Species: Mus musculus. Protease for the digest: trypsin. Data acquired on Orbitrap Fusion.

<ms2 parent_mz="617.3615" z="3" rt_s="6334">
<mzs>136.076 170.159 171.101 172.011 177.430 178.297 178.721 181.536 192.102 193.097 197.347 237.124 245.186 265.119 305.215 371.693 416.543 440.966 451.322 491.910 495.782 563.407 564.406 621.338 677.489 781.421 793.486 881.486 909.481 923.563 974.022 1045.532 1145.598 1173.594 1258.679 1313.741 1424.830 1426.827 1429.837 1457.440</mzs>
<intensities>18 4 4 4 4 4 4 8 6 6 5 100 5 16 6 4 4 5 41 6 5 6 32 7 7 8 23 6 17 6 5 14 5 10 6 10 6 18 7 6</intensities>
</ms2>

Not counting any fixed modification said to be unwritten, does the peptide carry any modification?
Yes, the peptide carries a TMTpro tag on K13.

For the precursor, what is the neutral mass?
A neutral mass of 1849.063 Da follows from (m/z − 1.00728) × 3.

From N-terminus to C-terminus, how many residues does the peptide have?
13 residues in total.

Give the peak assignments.
y1 = 451.322; y2 = 564.406; y3 = 677.489; y11(2+) = 793.486; b2 = 265.119; b5 = 621.338; b9 = 1045.532; b10 = 1173.594; a2 = 237.124; a10 = 1145.598; imm. Y = 136.076; intact tag = 305.215

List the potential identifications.
TYLSRPPTEQLLK[TMTpro]
Conf.: 99%

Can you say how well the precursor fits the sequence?
By calculation the m/z is 617.3617, which means an error of -0.4 ppm.

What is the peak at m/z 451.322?
Ion y1 is the peak at m/z 451.322: the last residue (K), charge 1+.

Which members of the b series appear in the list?
b2, b5, b9 and b10.

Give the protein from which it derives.
Misshapen-like kinase 1 (Mink1, Q9JM52), residues 273 to 285.